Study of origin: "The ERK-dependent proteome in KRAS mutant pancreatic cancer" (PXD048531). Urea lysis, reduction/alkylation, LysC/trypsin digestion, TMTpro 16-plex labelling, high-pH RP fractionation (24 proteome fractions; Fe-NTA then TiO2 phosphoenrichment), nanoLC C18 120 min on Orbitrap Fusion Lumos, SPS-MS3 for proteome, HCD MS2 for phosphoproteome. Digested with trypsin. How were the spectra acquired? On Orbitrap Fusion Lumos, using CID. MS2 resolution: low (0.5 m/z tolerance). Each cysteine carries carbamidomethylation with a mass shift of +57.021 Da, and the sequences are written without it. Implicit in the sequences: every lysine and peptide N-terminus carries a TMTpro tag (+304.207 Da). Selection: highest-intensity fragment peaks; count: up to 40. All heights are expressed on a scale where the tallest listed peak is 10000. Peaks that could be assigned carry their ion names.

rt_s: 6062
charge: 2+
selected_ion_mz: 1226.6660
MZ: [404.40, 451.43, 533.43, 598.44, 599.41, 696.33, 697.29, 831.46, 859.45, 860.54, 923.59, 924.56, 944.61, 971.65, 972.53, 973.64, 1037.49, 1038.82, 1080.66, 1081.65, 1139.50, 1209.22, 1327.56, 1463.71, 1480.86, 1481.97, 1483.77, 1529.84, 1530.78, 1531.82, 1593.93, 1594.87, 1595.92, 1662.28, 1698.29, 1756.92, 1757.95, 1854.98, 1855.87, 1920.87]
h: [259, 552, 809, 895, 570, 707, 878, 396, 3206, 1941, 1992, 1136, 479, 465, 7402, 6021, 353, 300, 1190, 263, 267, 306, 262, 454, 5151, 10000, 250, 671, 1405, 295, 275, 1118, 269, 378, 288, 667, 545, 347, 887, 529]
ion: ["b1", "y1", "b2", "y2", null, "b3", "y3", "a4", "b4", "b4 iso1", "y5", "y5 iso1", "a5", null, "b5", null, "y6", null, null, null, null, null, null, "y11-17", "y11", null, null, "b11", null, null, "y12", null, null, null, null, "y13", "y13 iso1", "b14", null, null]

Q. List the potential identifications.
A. VEYYIPGSTTNPEVFK
Assignment confidence: 0.99

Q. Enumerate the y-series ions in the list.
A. y1, y2, y3, y5, y6, y11, y12 and y13.

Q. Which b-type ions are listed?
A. b1, b2, b3, b4, b5, b11 and b14.